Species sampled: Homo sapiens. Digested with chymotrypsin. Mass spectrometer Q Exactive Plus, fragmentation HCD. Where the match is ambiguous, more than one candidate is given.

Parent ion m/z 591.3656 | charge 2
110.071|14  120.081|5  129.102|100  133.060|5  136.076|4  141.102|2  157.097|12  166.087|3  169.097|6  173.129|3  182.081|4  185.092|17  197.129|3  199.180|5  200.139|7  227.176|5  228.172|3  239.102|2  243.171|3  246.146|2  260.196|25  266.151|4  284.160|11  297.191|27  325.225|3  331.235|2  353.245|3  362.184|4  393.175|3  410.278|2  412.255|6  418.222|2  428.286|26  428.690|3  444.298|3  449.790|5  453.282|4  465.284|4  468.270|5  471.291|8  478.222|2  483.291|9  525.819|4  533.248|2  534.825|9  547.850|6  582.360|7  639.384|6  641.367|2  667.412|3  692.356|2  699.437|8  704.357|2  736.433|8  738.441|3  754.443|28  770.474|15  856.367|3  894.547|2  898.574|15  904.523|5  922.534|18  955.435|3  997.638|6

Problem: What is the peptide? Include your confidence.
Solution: {"SPVKAGTLPAKL": "99%"}

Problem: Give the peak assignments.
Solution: 141.102 = internal PA-CO, 157.097 = a2+, 169.097 = internal PA, 185.092 = b2+, 197.129 = internal PV, 200.139 = internal KA, 228.172 = internal VK, 243.171 = y2-NH3+, 260.196 = y2+, 266.151 = b3-H2O+, 284.160 = b3+, 297.191 = internal PAK, 325.225 = internal PVK, 331.235 = y3+, 410.278 = y4-H2O+, 412.255 = b4+, 428.286 = y4+, 449.790 = y9++, 453.282 = internal PVKAG, 465.284 = b5-H2O+, 483.291 = b5+, 525.819 = b11++, 547.850 = y11++, 582.360 = parent-H2O++, 641.367 = b7+, 699.437 = y7+, 736.433 = b8-H2O+, 754.443 = b8+, 770.474 = y8+, 898.574 = y9+, 904.523 = b10-H2O+, 922.534 = b10+, 997.638 = y10+

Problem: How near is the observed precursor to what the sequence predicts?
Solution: The computed m/z is 591.3663; the error is therefore -1.1 ppm.

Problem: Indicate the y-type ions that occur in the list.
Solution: y2, y3, y4, y7, y8, y9, y10 and y11.

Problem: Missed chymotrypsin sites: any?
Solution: No site was missed.

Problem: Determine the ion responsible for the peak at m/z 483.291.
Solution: The peak at m/z 483.291 is b5+: the first 5 residues (SPVKA), charge 1+.